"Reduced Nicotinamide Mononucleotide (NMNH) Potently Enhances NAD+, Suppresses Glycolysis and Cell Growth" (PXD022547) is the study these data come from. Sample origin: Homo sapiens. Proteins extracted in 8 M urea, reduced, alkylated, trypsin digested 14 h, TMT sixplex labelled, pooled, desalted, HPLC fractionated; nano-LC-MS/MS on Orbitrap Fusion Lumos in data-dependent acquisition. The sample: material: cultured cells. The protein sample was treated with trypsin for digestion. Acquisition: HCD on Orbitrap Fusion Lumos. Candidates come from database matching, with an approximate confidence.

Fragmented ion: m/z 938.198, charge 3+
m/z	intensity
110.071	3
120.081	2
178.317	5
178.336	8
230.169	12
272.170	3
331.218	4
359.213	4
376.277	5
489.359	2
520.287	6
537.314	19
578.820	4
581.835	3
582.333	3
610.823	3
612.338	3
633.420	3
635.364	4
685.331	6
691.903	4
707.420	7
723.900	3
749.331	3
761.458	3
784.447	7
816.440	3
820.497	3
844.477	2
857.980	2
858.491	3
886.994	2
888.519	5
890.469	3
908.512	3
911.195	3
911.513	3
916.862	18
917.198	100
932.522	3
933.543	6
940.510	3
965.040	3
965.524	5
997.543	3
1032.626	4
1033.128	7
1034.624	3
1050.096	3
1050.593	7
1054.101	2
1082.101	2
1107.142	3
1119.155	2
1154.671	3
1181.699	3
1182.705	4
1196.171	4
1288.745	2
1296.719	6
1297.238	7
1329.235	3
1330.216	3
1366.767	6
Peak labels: y2+ at 272.170 | y5+ at 537.314 | y7+ at 707.420 | y8+ at 820.497 | y10+ at 1034.624 | y11+ at 1181.699 | y13+ at 1366.767 | y17++ at 1032.626 | b1+ at 359.213 | b5+ at 749.331 | b7++ at 610.823 | b9++ at 723.900 | b11++ at 816.440 | b13++ at 940.510 | b16++ at 1082.101 | y5-NH3+ at 520.287 | b5-CH4SO+ at 685.331 | a1+ at 331.218 | prec-CH4SO+++ at 916.862 | prec-NH3+++ at 932.522 | imm. F at 120.081 | intact tag at 230.169 | y17++ 13C at 1033.128 | y11+ 13C at 1182.705
Possible peptides:
* [+229.1629]-EM[+15.9949]AGDNK[+229.1629]LLGQFTLIGIPPAPR: confident, 99%
Modified residues: a TMT 6/10/11-plex tag on the N-terminus, oxidation on M2 and a TMT 6/10/11-plex tag on K7; Backbone bonds with an ion: 12 of 21; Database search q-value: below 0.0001; From protein: Stress-70 protein, mitochondrial (HSPA9, P38646); Residues: 492-513; Organism: Homo sapiens; Observed mass: 2811.572 Da; Stretches of unproven order: M2-D5, N6-K7, G10-Q11, P18-A20, P21-R22